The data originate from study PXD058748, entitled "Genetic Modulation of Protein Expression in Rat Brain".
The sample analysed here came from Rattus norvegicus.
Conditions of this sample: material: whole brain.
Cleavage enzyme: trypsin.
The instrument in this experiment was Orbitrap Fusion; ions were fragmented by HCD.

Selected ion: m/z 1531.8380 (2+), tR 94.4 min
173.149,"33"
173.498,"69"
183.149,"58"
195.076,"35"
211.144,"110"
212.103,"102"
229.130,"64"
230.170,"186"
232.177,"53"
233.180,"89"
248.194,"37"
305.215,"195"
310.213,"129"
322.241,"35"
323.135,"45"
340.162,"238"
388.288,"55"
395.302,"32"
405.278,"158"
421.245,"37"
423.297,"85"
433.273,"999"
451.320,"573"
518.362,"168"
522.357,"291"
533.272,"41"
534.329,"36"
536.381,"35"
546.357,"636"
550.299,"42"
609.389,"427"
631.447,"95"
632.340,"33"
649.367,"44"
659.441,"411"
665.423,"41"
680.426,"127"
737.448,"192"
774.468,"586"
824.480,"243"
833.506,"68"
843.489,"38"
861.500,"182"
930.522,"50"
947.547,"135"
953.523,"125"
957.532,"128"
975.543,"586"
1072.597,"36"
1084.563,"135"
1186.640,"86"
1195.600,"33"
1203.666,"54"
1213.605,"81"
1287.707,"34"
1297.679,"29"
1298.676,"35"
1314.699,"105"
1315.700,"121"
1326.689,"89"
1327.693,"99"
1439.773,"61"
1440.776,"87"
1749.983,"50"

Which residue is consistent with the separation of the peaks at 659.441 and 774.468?
The difference is 115.027, which corresponds to aspartate (D), residue mass 115.027.

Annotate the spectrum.
y1 +K(+304.21) at 451.320, y2 +A at 522.357, y3 +S at 609.389, y4 +A at 680.426, y5 +G at 737.448, y6 +S at 824.480, y7 +E at 953.523, y8 +M at 1084.563, y9 +E at 1213.605, y10 +L at 1326.689, y11 +I at 1439.773, y22++ at 1315.700, b1 +(+304.21)-Q at 433.273, b2 +L at 546.357, b3 +I at 659.441, b4 +D at 774.468, b5 +S at 861.500, b6 +N at 975.543, b7 +P at 1072.597, b8 +N at 1186.640, b9 +Q at 1314.699, y9-H2O at 1195.600, b5-H2O at 843.489, b6-H2O at 957.532, b9-NH3 at 1297.679, a1 at 405.278, a2 at 518.362, a3 at 631.447, a5 at 833.506, a6 at 947.547, int(PL-CO) at 183.149, int(PL) at 211.144, int(NP) at 212.103, int(PLV) at 310.213, int(PNQ) at 340.162, int(PLVI) at 423.297, int(PLVIL) at 536.381, int(PNQPL) at 550.299, int(PNQPLV) at 649.367, int(PLVILE) at 665.423, whole tag at 305.215, b9-NH3 M+1 at 1298.676, y10 M+1 at 1327.693, y11 M+1 at 1440.776

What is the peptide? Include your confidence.
(+304.21)-QLIDSNPNQPLVILEMESGASAK(+304.21) 99%

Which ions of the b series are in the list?
b1, b2, b3, b4, b5, b6, b7, b8 and b9.

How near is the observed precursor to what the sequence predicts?
Referenced to the computed m/z of 1531.8380, the error is 0.0 ppm.

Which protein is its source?
Alanine--tRNA ligase, cytoplasmic (Aars1, P50475), residues 847 to 869.

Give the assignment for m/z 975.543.
m/z 975.543, ion b6, the first 6 residues (QLIDSN), charge 1+.